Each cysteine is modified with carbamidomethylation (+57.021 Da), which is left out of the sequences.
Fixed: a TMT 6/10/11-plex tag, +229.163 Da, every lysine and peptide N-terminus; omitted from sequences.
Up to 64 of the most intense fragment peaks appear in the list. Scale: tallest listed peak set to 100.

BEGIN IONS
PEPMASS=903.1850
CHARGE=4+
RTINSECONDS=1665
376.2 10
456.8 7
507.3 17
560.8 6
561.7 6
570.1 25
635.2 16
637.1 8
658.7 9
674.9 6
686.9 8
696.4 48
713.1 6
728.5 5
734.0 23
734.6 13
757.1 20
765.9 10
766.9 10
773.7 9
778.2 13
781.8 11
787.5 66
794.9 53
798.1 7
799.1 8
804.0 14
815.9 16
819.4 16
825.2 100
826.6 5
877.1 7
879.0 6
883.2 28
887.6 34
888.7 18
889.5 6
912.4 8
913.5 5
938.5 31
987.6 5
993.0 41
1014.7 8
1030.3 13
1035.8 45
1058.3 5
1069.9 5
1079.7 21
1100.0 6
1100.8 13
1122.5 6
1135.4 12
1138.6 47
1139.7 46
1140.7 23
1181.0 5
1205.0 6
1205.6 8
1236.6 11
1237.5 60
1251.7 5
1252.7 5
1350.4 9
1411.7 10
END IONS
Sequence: NARPEDLM(+15.99)NM(+15.99)QHCNLLCLPENYQMK (confidence 0.90)
Molecular formula: C145[13C]8H247N41[15N]2O47S5; Protein match: N-alpha-acetyltransferase 10 (NAA10, P41227); Location: 5-29; Species: Homo sapiens; Precursor neutral mass: 3608.711 Da; Order not fixed by the main ion series: N1-L15, P19-Y22
What each peak is: 376.2 [y1] | 507.3 [y2] | 570.1 [y7^2+] | 635.2 [y3] | 696.4 [b15^3+] | 734.0 [b16^3+] | 912.4 [y5 or b6] | 938.5 [y20^3+ or b21^3+] | 1100.0 [b16^2+] | 1138.6 [y7] | 1236.6 [b18^2+] | 1251.7 [y8] | 1252.7 [y8 isotope] | 1411.7 [y9]

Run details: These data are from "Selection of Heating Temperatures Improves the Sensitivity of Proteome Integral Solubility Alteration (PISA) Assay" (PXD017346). Sample from Homo sapiens. Proteins were cut into peptides with trypsin. Run on Orbitrap Fusion, fragmented with CID. Fragment masses are of low resolution, good to about 0.5 m/z.